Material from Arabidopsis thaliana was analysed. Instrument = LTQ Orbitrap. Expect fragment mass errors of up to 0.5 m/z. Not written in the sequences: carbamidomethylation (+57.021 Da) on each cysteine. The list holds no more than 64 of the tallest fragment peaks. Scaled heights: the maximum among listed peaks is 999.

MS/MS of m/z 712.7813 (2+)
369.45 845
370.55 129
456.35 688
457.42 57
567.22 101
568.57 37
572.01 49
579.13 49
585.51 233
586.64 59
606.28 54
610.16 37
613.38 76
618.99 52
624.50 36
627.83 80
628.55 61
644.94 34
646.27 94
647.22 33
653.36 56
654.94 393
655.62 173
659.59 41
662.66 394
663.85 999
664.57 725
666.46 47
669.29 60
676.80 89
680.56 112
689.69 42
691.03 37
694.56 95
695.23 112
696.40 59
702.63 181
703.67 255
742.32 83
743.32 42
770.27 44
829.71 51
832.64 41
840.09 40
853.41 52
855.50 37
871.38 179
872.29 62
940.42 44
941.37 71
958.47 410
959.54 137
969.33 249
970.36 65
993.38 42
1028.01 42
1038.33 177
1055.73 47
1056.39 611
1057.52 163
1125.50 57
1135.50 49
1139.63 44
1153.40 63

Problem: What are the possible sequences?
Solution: GIES[Phospho]DEEESPPR
Estimated confidence: 0.99
Other candidates: none found

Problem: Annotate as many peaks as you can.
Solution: 663.85 [prec-H3PO4++]; 369.45 [y3]; 456.35 [y4]; 1056.39 [b9]; 958.47 [y8]; 703.67 [prec-H2O++]; 969.33 [b8]; 585.51 [y5]; 871.38 [b8-H3PO4]; 1038.33 [b9-H2O]; 1057.52 [b9 isotope]; 959.54 [y8 isotope]; 370.55 [y3 isotope]; 742.32 [b7-H3PO4]; 627.83 [y10++]; 613.38 [b6-H3PO4]; 970.36 [b8 isotope]; 1153.40 [b10]; 872.29 [b8-H3PO4 isotope]; 586.64 [y5 isotope]; 457.42 [y4 isotope]; 1135.50 [b10-H2O]; 940.42 [y8-H2O]; 743.32 [b7-H3PO4 isotope]

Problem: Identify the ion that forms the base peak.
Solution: The peak at m/z 663.85 is the ion prec-H3PO4++, which here means the whole peptide after loss of phosphoric acid.